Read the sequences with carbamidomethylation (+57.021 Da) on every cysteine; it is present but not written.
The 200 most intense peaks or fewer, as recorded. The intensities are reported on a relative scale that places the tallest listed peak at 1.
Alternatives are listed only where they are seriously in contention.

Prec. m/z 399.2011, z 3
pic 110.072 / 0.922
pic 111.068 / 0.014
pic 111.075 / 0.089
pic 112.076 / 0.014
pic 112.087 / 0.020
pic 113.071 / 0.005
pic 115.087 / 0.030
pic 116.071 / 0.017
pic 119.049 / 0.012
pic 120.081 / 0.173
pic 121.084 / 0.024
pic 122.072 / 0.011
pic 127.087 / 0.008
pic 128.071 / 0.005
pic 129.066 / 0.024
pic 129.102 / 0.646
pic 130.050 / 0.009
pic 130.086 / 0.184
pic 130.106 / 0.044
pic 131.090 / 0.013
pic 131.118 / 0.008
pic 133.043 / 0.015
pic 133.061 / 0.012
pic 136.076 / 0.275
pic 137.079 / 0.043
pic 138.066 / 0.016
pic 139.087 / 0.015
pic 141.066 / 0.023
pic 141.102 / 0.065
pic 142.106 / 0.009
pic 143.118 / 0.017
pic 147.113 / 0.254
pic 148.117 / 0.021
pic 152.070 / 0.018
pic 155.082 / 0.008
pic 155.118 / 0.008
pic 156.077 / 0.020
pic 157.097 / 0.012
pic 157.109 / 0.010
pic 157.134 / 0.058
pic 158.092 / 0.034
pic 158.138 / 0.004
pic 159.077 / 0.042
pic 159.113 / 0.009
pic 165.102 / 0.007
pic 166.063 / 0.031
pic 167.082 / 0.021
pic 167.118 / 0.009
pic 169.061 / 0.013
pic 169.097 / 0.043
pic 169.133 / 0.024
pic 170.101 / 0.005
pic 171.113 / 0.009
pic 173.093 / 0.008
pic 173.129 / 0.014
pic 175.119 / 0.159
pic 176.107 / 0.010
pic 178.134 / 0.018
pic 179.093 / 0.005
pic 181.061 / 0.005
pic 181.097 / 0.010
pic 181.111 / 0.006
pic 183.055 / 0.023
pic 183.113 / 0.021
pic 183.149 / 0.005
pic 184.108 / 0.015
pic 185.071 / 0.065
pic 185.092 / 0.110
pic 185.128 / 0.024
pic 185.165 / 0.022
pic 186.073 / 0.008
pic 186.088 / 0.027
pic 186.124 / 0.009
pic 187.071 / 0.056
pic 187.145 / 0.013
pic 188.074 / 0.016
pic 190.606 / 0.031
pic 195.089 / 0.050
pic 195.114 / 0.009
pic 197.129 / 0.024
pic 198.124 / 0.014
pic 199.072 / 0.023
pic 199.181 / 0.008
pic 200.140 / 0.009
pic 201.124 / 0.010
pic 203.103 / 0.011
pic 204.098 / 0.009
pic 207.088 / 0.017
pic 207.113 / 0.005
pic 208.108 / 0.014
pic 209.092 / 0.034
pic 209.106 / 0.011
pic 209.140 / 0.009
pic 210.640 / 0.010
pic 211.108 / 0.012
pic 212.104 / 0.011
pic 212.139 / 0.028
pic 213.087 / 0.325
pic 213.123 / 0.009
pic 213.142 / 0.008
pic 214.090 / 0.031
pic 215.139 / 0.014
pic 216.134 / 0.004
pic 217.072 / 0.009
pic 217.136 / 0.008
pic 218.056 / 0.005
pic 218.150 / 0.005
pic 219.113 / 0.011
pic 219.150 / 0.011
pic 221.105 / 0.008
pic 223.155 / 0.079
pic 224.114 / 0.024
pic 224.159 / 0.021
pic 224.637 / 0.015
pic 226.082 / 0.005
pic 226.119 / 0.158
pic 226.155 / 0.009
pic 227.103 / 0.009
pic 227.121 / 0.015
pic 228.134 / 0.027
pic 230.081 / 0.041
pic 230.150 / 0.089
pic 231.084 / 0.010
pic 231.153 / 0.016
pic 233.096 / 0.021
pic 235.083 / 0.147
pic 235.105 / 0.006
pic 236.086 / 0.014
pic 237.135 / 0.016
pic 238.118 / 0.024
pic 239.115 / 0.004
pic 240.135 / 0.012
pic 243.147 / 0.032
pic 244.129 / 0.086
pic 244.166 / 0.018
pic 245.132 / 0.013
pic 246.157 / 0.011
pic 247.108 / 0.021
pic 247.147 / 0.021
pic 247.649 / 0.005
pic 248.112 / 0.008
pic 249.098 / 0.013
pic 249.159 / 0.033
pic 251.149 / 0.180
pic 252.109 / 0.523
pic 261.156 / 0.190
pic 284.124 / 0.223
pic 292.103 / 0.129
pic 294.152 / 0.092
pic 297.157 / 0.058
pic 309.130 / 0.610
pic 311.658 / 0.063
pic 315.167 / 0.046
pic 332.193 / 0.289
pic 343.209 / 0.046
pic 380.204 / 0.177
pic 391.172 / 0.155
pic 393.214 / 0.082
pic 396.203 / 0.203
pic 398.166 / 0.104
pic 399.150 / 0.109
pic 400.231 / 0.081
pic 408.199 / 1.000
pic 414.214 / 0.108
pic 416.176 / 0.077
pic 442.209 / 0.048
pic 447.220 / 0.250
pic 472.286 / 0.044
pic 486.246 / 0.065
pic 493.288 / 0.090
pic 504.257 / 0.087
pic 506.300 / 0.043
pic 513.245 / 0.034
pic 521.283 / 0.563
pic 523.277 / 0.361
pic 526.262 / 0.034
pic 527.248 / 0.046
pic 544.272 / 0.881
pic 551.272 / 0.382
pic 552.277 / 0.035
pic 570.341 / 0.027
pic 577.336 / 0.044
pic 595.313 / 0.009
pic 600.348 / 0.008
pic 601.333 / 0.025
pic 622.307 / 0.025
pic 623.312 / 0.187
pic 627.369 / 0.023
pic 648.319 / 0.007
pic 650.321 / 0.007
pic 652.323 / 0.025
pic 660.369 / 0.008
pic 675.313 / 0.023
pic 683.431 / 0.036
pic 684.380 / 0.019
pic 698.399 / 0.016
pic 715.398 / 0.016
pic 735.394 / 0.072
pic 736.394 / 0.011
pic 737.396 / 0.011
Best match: NHGVIMPDANK - 99%
Chemical formula: C50H82N16O16S
Calculated monoisotopic mass: 1194.5815 Da
Precursor error: -0.1 ppm
Matched intensity: 62%
Backbone bonds with an ion: 9 of 10
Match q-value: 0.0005
Assignments: 408.199 [b4+] | 110.072 [immonium H] | 544.272 [y5+] | 129.102 [y1-H2O+] | 309.130 [b3+] | 521.283 [b5+] | 252.109 [b2+] | 213.087 [internal PD] | 332.193 [y3+] | 147.113 [y1+] | 447.220 [y4+] | 284.124 [internal PDA] | 261.156 [y2+] | 130.086 [y1-NH3+] | 380.204 [a4+] | 391.172 [b4-NH3+] | 235.083 [b2-NH3+] | 292.103 [b3-NH3+] | 185.092 [internal PD-CO] | 398.166 [internal PDAN] | 493.288 [a5+] | 111.075 [immonium H iso1] | 504.257 [b5-NH3+] | 244.129 [y2-NH3+] | 187.071 [internal DA] | 195.089 [internal HG] | 527.248 [y5-NH3+] | 315.167 [y3-NH3+] | 130.106 [y1-H2O+ iso1] | 159.077 [internal DA-CO] | 526.262 [y5-H2O+] | 158.092 [internal AN-CO] | 243.147 [y2-H2O+] | 214.090 [internal PD iso1] | 186.088 [internal AN] | 652.323 [b6+] | 224.114 [y4++] | 675.313 [y6+] | 148.117 [y1+ iso1] | 188.074 [internal DA iso1] | 236.086 [b2-NH3+ iso1] | 245.132 [internal IM] | 131.090 [y1-NH3+ iso1] | 157.097 [internal GV] | 217.136 [internal IM-CO]

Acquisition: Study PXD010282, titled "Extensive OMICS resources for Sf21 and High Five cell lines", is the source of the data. Organisms in this study: Spodoptera frugiperda and Trichoplusia ni. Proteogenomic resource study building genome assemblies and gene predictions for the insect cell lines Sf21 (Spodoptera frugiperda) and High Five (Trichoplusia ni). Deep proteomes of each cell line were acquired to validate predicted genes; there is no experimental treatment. Sample conditions: strain: Sf21; material: cells; extract: tryptic peptides, high pH reversed-phase prefractionated; method: MaxQuant Andromeda peak list, HCD FTMS. Protease: trypsin. The software merged each recognised isotope cluster into one peak at charge 1.